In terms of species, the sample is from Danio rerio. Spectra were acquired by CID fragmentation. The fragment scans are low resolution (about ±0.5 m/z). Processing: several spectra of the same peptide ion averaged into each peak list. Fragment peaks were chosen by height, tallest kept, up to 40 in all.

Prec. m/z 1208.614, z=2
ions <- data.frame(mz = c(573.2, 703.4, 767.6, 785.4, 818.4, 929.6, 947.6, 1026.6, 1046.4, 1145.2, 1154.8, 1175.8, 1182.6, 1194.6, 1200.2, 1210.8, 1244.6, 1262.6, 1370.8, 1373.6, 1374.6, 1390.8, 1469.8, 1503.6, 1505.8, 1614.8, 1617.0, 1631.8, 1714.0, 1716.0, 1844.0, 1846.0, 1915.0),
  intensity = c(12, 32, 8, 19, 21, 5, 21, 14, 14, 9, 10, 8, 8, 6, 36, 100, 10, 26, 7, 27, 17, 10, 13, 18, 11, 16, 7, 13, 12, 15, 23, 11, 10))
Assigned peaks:
- 703.4: y6
- 818.4: y7
- 947.6: y8
- 1046.4: y9
- 1175.8: y10
- 1262.6: y11
- 1390.8: y12
- 1503.6: y13
- 1631.8: y14
- 1844.0: y16
- 573.2: b5
- 785.4: b7
- 1026.6: b9
- 1154.8: b10
- 1370.8: b12
- 1469.8: b13
- 1714.0: b15
- 929.6: y8-H2O
- 1244.6: y11-H2O
- 1373.6: y12-NH3
- 1614.8: y14-NH3
- 767.6: b7-H2O
- 1374.6: y12-NH3 M+1
Suggested sequence: KLESDLVQIQSEVEDTVQEAR
Probability: 99%
Monoisotopic mass: 2415.2129 Da
Explained intensity: 63%
Backbone bonds with an ion: 10 of 20
Order taken from the database: K1-D5, L6-V7, T16-R21